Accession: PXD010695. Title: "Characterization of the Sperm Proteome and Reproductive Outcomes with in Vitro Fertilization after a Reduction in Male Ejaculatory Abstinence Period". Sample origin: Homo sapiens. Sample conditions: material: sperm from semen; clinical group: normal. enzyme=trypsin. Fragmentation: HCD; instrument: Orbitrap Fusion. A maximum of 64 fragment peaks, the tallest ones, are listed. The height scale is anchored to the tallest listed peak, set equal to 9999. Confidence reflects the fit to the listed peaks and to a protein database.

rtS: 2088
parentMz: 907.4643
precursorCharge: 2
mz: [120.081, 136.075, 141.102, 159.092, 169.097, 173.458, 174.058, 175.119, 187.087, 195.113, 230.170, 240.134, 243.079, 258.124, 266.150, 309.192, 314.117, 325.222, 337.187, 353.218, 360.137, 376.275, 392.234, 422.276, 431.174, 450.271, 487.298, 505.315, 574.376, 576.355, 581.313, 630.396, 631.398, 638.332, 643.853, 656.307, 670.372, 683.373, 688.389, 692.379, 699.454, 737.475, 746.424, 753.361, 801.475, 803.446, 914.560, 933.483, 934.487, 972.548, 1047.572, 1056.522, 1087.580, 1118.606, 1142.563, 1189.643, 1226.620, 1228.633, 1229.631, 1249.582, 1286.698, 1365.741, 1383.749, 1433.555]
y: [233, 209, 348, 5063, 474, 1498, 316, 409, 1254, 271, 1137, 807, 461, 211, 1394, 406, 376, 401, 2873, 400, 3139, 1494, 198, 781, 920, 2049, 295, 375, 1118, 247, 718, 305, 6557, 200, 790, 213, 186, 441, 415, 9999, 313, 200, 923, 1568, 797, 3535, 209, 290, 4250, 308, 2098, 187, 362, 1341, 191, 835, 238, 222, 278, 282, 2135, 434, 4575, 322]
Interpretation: [Acetyl]-MWAPPAAIMGDGPTK[TMT6plex]
Assignment confidence: 0.99
Explained intensity: 81%; Backbone bonds with an ion: 13 of 14; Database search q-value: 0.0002; Source protein: Actin-like protein 7A (ACTL7A, Q9Y615); Location: 1-15; Precursor neutral mass: 1812.914 Da
Marked peaks:
ion	m/z
internal AP-CO	141.102
W immonium	159.092
internal AP	169.097
b1	174.058
internal PP	195.113
cleaved tag	230.170
internal PAA	240.134
internal WA	258.124
internal APP	266.150
internal APPA	337.187
internal PAAI	353.218
b2	360.137
y1	376.275
b3	431.174
internal PPAAI	450.271
y3	574.376
internal PPAAIM	581.313
y4	631.398
y11++	643.853
y12-H2O++	683.373
y12++	692.379
y5	746.424
y6	803.446
y7	934.487
y8	1047.572
y9	1118.606
y10	1189.643
y11	1286.698
y12-H2O	1365.741
y12	1383.749